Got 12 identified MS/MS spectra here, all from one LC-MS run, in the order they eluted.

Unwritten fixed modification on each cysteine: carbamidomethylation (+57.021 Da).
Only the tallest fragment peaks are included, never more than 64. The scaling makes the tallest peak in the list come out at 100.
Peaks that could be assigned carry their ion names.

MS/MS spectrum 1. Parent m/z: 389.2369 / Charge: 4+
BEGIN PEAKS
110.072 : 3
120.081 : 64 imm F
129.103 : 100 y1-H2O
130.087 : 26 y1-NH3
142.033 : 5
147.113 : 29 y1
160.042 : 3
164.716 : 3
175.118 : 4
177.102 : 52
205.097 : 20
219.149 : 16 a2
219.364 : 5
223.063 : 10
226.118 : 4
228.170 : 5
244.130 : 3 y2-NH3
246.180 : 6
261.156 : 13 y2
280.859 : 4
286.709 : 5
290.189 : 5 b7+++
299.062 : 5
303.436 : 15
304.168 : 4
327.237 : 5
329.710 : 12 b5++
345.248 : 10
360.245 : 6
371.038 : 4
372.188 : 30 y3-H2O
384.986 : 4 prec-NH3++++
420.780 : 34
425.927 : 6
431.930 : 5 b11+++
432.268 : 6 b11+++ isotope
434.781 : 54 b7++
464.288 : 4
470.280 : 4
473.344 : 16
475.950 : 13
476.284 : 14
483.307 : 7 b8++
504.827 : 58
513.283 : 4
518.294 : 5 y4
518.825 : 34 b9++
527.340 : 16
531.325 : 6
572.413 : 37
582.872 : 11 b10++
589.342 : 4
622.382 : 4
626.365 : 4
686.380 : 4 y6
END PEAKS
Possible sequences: {"FVVRRPLPAKENK": 0.99}
Modifications: none
Monoisotopic mass: 1552.9202 Da
Backbone bonds with an ion: 7 of 12
Measured neutral mass: 1552.918 Da

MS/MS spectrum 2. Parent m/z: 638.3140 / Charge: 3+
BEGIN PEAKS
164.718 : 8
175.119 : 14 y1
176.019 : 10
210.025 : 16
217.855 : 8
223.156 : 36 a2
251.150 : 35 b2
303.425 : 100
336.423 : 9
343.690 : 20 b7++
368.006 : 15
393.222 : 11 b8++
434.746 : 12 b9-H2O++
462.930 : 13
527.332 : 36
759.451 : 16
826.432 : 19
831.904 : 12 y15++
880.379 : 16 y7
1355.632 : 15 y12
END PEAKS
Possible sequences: {"HLVAHAGVTFACKECGR": 0.90}
Modifications: only the fixed ones
Monoisotopic mass: 1911.9196 Da
Backbone bonds with an ion: 6 of 16
Measured neutral mass: 1911.920 Da

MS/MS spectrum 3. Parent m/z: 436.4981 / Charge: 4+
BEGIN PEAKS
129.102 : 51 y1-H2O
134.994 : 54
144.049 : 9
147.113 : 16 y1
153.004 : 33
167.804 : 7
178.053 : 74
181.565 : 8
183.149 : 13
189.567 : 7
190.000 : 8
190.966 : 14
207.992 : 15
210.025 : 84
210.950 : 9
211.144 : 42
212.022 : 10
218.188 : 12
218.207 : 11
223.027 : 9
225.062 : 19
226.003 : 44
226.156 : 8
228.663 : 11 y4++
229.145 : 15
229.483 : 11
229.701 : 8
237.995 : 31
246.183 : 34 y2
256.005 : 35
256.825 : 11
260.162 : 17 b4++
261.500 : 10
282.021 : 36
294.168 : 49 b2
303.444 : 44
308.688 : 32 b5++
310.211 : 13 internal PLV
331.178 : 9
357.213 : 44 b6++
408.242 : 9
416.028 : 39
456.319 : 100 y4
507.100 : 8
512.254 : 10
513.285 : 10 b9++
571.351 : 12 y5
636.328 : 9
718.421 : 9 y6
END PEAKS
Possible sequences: {"RHPKPPPTNFDPLVK": 0.99}
Modifications: none
Monoisotopic mass: 1741.9628 Da
Backbone bonds with an ion: 9 of 14
Measured neutral mass: 1741.963 Da

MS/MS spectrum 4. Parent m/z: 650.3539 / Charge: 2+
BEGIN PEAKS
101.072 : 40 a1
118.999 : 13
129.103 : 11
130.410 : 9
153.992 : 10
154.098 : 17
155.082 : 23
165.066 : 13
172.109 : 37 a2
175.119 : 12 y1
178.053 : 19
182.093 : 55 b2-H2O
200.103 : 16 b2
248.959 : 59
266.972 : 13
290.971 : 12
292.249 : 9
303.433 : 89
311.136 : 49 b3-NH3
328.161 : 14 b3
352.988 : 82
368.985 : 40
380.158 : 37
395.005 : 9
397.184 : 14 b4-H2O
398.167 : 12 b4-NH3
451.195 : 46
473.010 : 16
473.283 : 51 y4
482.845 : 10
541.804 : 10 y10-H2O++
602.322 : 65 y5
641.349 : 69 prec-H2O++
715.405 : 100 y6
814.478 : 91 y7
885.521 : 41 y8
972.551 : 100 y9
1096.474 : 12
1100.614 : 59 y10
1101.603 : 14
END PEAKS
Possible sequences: {"QAQSAVIEGIQR": 0.99}
Modifications: none
Monoisotopic mass: 1298.6943 Da
Backbone bonds with an ion: 8 of 11
Measured neutral mass: 1298.693 Da

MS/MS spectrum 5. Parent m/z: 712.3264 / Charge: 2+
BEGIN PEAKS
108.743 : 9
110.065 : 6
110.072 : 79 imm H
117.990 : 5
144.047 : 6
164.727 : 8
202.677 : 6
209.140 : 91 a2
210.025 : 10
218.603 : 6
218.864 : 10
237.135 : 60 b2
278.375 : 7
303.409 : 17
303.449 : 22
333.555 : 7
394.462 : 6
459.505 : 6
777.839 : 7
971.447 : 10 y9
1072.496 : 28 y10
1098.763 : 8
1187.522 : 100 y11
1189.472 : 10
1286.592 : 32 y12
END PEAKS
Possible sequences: {"HVDTGMYLGMSGR": 0.90}
Modifications: none
Monoisotopic mass: 1422.6384 Da
Backbone bonds with an ion: 4 of 12
Measured neutral mass: 1422.638 Da

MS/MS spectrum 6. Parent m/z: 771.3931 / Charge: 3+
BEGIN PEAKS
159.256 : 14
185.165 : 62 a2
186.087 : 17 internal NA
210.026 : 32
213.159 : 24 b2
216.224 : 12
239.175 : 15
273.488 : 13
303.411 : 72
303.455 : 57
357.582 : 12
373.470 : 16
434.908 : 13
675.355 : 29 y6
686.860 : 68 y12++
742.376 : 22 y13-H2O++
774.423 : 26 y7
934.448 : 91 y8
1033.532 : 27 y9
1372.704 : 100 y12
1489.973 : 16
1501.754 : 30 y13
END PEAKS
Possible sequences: {"VLNANADIEPELVCVNSNGKR": 0.90}
Modifications: only the fixed ones
Monoisotopic mass: 2311.1590 Da
Backbone bonds with an ion: 7 of 20
Measured neutral mass: 2311.157 Da

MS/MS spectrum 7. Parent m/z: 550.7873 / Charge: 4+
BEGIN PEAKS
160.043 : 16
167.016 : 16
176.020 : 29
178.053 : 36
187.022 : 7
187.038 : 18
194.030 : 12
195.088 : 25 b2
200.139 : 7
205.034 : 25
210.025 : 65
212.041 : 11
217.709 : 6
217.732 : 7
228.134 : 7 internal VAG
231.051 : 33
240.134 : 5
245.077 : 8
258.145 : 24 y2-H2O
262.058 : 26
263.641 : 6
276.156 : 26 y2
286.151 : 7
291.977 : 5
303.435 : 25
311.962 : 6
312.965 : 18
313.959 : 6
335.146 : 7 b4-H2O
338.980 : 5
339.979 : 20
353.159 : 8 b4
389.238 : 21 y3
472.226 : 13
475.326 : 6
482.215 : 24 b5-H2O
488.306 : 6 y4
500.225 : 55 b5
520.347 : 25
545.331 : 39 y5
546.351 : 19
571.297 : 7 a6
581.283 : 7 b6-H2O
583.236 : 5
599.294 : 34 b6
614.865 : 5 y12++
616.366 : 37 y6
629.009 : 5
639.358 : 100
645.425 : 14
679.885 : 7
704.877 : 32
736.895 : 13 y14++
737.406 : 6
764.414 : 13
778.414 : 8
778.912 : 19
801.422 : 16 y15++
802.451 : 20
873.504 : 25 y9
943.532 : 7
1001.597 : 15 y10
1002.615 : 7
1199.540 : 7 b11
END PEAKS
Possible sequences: {"GHGTFVEDENIKASVAGVIEK": 0.99}
Modifications: none
Monoisotopic mass: 2199.1172 Da
Backbone bonds with an ion: 13 of 20
Measured neutral mass: 2199.120 Da

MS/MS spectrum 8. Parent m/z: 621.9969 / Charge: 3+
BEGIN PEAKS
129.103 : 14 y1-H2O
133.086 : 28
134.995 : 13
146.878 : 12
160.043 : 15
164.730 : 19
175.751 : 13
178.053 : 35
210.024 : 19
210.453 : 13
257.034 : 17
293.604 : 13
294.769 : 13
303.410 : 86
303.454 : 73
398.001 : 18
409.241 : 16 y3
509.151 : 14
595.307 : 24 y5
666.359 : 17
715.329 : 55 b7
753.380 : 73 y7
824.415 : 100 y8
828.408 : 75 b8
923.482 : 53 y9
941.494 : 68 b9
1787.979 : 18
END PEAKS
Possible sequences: {"AKAEAEDILVASAADYVK": 0.90}
Modifications: none
Monoisotopic mass: 1862.9626 Da
Backbone bonds with an ion: 7 of 17
Measured neutral mass: 1862.969 Da

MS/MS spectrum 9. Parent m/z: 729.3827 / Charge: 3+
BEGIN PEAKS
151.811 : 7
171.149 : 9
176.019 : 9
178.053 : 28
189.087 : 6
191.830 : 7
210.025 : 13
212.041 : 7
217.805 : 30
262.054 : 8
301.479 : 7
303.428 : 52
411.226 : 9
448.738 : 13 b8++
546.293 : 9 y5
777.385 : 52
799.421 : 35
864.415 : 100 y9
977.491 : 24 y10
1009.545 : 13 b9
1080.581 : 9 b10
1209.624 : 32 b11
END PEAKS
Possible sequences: {"LKAEDLEPIAELSGSSNLGSR": 0.90}
Modifications: none
Monoisotopic mass: 2185.1226 Da
Backbone bonds with an ion: 6 of 20
Measured neutral mass: 2185.126 Da

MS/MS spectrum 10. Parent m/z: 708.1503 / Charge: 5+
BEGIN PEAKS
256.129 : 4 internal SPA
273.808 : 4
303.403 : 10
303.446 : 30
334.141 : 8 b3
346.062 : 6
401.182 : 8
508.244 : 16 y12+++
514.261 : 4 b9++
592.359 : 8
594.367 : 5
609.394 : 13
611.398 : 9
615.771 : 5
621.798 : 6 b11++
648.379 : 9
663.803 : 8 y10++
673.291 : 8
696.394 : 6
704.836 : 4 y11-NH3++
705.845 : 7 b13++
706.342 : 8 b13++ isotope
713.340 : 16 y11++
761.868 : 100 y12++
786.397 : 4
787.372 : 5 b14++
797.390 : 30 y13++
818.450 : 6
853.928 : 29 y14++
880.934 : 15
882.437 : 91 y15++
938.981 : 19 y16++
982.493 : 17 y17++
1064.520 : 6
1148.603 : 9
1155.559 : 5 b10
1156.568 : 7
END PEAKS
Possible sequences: {"FADAPQHFIQSPAYSIGIAPVASYRENHYMR": 0.90}
Modifications: none
Monoisotopic mass: 3535.7095 Da
Backbone bonds with an ion: 13 of 30
Measured neutral mass: 3535.715 Da

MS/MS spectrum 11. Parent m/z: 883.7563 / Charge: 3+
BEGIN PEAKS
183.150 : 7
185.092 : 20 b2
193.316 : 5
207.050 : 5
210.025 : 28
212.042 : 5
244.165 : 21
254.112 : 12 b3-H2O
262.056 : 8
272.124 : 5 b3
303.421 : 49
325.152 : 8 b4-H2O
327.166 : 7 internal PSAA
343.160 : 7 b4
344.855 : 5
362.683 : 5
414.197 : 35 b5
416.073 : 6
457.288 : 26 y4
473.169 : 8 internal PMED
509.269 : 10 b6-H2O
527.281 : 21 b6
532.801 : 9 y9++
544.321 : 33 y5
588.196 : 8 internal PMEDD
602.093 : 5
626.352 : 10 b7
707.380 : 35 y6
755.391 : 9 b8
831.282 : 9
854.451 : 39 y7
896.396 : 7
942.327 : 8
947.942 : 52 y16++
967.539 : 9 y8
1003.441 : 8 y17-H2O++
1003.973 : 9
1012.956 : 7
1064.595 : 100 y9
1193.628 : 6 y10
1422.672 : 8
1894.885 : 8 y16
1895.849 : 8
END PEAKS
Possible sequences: {"SPSAALVEPMEDDNEPLFYSPGKR": 0.99}
Modifications: none
Monoisotopic mass: 2648.2428 Da
Backbone bonds with an ion: 14 of 23
Measured neutral mass: 2648.247 Da

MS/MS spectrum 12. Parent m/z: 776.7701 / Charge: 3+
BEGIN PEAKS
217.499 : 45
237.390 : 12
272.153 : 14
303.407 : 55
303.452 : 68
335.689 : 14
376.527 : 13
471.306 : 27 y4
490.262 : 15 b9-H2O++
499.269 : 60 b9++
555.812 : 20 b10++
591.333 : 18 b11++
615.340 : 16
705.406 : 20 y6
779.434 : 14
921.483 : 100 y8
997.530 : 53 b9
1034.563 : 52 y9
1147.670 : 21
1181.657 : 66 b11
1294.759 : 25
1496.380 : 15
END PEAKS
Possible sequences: {"EAAIRDVLELALLSEAYPRAK": 0.90}
Modifications: none
Monoisotopic mass: 2327.2849 Da
Backbone bonds with an ion: 7 of 20
Measured neutral mass: 2327.288 Da

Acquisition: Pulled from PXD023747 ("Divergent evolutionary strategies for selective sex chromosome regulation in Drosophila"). The sample was sourced from Drosophila virilis. The study asks how the dosage compensation complex selects X-chromosome binding sites in Drosophila virilis compared with D. melanogaster. FLAG-tagged virilis MSL2 was affinity-purified and its interacting proteins identified by label-free mass spectrometry against FLAG-only control pull-downs, with 4 biological replicates each. Experimental condition: treatment: FLAG-only control pull-down; extract: anti-FLAG affinity purification, on-bead tryptic digest. The proteins had been digested by trypsin. The fragmentation method was HCD, and the measurements were made on Q Exactive HF.